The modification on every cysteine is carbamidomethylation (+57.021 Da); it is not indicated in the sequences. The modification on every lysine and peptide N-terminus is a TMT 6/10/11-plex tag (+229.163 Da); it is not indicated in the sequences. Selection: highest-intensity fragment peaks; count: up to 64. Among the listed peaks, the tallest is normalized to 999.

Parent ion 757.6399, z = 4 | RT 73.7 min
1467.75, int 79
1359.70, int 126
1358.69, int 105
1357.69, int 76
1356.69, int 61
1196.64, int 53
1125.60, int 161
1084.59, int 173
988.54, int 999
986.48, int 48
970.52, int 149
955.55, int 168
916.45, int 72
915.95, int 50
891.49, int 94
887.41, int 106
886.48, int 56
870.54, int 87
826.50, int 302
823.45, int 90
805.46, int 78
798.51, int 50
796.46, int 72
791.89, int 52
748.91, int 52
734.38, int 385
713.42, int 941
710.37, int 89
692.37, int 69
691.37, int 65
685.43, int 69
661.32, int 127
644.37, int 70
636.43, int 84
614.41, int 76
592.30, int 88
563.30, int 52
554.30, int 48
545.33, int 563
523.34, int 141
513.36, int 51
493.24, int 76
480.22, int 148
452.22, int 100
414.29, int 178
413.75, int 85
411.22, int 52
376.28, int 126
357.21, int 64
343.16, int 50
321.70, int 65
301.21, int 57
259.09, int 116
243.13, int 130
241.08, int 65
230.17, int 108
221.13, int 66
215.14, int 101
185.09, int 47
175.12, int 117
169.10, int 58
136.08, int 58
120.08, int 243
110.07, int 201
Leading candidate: ALMPALEELTFDPSSAHPSLVVSSSGR
Reliability: 0.90
Modifications: only the fixed ones | Elemental formula: C130[13C]4H216N33[15N]O43S | Monoisotopic mass: 3026.5586 Da | Share of listed intensity explained: 74% | Cleavages seen: 18 of 26 | From protein: Tripartite motif-containing protein 72 (Trim72, Q1XH17) | Position in protein: 283-309 | Species: Mus musculus | Measured neutral mass: 3026.530 Da
Interpreted peaks: 110.07 = imm H, 120.08 = imm F, 169.10 = PA internal, 175.12 = y1+, 185.09 = PS internal, 215.14 = LT internal, 230.17 = cleaved tag, 241.08 = EE-H2O internal, 243.13 = LE internal, 259.09 = EE internal, 301.21 = b1+, 343.16 = PSSA internal, 411.22 = PALE internal, 414.29 = b2+, 480.22 = PSSAH internal, 493.24 = y5+, 545.33 = b3+, 554.30 = y11-H2O++, 563.30 = y11++, 592.30 = y6+, 685.43 = a5+, 691.37 = y7+, 713.42 = b5+, 734.38 = y15++, 791.89 = y16++, 798.51 = a6+, 826.50 = b6+, 891.49 = y9+, 915.95 = y18++, 916.45 = y18++ isotope, 955.55 = b7+, 970.52 = y10-H2O+, 988.54 = y10+, 1084.59 = b8+, 1125.60 = y11+, 1196.64 = y12+, 1467.75 = y15+

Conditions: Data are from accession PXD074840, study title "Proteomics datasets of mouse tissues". The sample was prepared from Mus musculus. The sample: strain: C57BL/6N; sex: male and female mixed in TMT set. Digestion: trypsin. Instrument: Orbitrap Exploris 240 (fragmentation by HCD).